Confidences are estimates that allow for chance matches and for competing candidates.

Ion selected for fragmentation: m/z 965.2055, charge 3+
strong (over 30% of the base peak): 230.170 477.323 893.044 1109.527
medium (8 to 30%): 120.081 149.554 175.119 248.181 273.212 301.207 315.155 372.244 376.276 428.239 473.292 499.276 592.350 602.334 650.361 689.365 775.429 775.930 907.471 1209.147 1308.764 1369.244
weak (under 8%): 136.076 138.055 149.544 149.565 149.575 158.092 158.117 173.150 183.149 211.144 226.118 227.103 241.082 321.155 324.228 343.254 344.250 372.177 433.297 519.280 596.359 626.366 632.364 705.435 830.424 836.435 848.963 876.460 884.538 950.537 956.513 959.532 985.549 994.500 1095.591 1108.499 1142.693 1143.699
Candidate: (tmt)-AATESFASDPILYRPVAVALDTK(tmt) - very strong
Modified residues: a TMT 6/10/11-plex tag on the N-terminus and a TMT 6/10/11-plex tag on K23; Molecular formula: C126[13C]8H215N29[15N]2O39; Calculated monoisotopic mass: 2892.6003 Da; Error: -1.9 ppm; Cleavages seen: 14 of 22; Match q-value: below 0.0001; From protein: Pyruvate kinase (PKM, A0A0B8S031); Protein's organism: Sus scrofa; Order not shown by the fragments: P10-R14, P15-A19
Peak labels: 477.32 = y2, 893.04 = y14++, 230.17 = cleaved tag, 1109.53 = b9, 376.28 = y1, 592.35 = y3, 301.21 = b1, 372.24 = b2, 1209.15 = b21++, 602.33 = b4, 689.37 = b5, 120.08 = immonium F, 273.21 = a1, 473.29 = b3, 907.47 = b7, 836.44 = b6, 959.53 = precursor-NH3+++, 705.44 = y4, 183.15 = int(PI-CO), 1143.70 = y9 M+1, 1142.69 = y9, 136.08 = immonium Y, 344.25 = a2, 994.50 = b8, 324.23 = int(PIL), 884.54 = y14-NH3++, 876.46 = b14++, 211.14 = int(PI)

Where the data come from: Origin (species): Sus scrofa domesticus. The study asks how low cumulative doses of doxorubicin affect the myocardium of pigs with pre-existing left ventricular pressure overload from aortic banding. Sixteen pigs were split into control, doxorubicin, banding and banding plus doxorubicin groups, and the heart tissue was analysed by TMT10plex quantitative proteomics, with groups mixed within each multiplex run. Conditions of this sample: strain: Large White; material: myocardial tissue. The proteins underwent trypsin digestion. MS/MS on Orbitrap Fusion, fragmentation by HCD.